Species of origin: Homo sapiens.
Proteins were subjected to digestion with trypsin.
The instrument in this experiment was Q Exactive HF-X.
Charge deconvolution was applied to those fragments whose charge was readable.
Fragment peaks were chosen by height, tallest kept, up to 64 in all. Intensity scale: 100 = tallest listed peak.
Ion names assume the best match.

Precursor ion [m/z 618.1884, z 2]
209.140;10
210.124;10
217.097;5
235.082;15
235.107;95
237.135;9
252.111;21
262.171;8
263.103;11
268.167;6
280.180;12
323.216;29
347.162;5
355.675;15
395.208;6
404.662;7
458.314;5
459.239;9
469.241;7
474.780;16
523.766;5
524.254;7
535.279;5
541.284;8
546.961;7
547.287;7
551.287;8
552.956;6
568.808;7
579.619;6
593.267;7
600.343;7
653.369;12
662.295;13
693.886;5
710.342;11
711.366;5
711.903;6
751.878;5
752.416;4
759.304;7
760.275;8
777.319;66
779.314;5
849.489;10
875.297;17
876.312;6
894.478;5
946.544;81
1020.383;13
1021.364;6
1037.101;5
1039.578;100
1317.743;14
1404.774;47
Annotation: 280.180 [y2 +EK[Label:2H(4)]], 395.208 [y3 +D], 524.254 [y4 +E], 263.103 [b2 +DF], 262.171 [y2-H2O], 593.267 [y5-H3PO4], 760.275 [y6-H3PO4], 875.297 [y7-H3PO4], 235.107 [a2]
ID: DFDS[Phospho]S[Phospho]EDEK[Label:2H(4)]
Confidence: highly likely
Modified residues: phosphorylation on S4, phosphorylation on S5 and a SILAC label on K9; Monoisotopic mass: 1234.3618 Da; Mass error: +0.4 ppm; Intensity explained: 21%; Backbone bonds with an ion: 4 of 8; Precursor neutral mass: 1234.362 Da; Residues the ladder does not order: D1-F2, D3-S5, E8-K9